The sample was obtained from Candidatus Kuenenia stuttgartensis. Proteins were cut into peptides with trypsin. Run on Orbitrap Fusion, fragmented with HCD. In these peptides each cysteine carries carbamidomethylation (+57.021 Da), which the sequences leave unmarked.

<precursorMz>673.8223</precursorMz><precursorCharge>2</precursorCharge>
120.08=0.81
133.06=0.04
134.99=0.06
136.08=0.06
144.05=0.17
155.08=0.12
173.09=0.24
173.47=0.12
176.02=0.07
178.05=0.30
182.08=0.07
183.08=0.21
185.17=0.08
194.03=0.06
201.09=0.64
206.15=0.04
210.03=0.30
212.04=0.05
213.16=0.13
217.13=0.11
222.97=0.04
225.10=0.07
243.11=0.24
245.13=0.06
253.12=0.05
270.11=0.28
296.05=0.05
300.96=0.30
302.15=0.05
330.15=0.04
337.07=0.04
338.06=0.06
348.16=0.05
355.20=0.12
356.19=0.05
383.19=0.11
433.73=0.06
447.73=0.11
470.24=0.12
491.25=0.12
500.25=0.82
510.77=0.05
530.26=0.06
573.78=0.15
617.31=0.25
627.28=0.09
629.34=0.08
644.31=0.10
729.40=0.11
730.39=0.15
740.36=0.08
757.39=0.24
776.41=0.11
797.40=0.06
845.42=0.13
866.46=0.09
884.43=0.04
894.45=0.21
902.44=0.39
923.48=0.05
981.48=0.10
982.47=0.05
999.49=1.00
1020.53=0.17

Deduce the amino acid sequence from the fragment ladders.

Precursor m/z 673.8223, charge 2+, neutral mass 1345.630 Da.

Here is the y series, read from the C-terminus and starting from water plus a proton (19.018):
y2 243.11: +224.09 = a gap that may be H + S (this step gives no order)
y3 356.19: +113.08 = L/I
y4 470.24: +114.05 = N
y5 617.31: +147.07 = F
y6 730.39: +113.08 = L/I
y7 845.42: +115.03 = D
y8 902.44: +57.02 = G
y9 999.49: +97.05 = P
Mass difference, last y ion to MH+: 347.15 = a stretch that the mass alone does not identify

Starting from a proton (1.007), the b series reads from the N-terminus:
b2 201.09: +200.08 = a gap that may be A + E (this step gives no order)
b3 348.16: +147.07 = F

These singly charged ions give only part of the sequence: [200.08]FPGDLFNL[224.09]. Leu and Ile weigh the same, so both are written L.

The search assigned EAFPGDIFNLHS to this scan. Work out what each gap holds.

EA weighs 200.080, for the gap of 200.08.
HS weighs 224.091, for the gap of 224.09.
The whole peptide comes to 1345.630 Da, against 1345.630 measured.

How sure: confident, 99%
Ion assignments: 243.11 y2, 356.19 y3, 470.24 y4, 617.31 y5, 730.39 y6, 845.42 y7, 902.44 y8, 999.49 y9, 500.25 y9 2+, 573.78 y10 2+, 201.09 b2, 348.16 b3, 225.10 y2-H2O, 884.43 y8-H2O, 981.48 y9-H2O, 982.47 y9-NH3, 491.25 y9-H2O 2+, 183.08 b2-H2O, 330.15 b3-H2O, 173.09 a2, 155.08 internal-PG, 217.13 internal-FP-CO, 245.13 internal-FP, 270.11 internal-PGD, 302.15 internal-FPG, 383.19 internal-PGDI, 530.26 internal-PGDIF, 644.31 internal-PGDIFN, 120.08 F immonium